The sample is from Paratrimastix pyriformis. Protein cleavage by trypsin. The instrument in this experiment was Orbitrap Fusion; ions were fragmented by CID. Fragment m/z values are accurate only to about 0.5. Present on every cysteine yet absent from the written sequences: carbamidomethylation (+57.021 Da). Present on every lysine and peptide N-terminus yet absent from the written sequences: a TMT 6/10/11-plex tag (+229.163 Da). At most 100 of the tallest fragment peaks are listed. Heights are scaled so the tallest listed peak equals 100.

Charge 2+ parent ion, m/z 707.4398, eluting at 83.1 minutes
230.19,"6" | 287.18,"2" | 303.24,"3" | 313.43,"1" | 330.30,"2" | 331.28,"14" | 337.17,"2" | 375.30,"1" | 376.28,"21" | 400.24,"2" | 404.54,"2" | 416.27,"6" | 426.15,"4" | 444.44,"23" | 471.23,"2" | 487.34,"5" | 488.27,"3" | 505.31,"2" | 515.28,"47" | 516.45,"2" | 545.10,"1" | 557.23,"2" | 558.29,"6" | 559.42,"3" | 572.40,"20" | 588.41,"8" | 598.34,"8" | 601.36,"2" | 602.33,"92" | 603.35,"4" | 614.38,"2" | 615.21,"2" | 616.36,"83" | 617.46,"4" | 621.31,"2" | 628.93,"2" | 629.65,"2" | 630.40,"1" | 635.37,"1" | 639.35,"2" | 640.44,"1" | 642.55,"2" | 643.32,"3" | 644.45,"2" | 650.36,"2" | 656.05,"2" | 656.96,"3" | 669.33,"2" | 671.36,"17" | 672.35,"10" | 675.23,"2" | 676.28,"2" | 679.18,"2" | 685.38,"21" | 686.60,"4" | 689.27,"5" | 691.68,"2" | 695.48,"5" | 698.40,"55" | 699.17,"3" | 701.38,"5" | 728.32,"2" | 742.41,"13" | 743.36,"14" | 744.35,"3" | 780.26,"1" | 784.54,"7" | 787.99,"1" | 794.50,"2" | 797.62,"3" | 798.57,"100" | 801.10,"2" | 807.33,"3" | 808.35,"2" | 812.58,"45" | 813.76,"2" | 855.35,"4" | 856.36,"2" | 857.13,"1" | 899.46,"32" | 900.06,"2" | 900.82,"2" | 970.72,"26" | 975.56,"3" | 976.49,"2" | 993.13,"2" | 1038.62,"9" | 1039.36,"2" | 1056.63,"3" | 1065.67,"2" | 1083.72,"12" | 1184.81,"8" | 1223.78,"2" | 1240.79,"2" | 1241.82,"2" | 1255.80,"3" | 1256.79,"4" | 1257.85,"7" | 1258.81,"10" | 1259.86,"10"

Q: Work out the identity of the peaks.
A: 303.24 = a1, 331.28 = b1, 376.28 = y1, 416.27 = a2, 444.44 = b2, 505.31 = y2, 515.28 = b3, 516.45 = b3 iso1, 588.41 = a4, 598.34 = b4-H2O, 602.33 = y3, 603.35 = y3 iso1, 616.36 = b4, 617.46 = b4 iso1, 685.38 = a5, 695.48 = b5-H2O, 698.40 = prec-H2O++, 701.38 = y4, 784.54 = a6, 794.50 = b6-H2O, 798.57 = y5, 812.58 = b6, 813.76 = b6 iso1, 899.46 = y6, 970.72 = y7, 1038.62 = b8, 1083.72 = y8

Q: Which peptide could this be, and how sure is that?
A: TLATPVPEK, probability 99%

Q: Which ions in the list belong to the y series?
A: y1, y2, y3, y4, y5, y6, y7 and y8.

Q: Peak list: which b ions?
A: b1, b2, b3, b4, b6 and b8.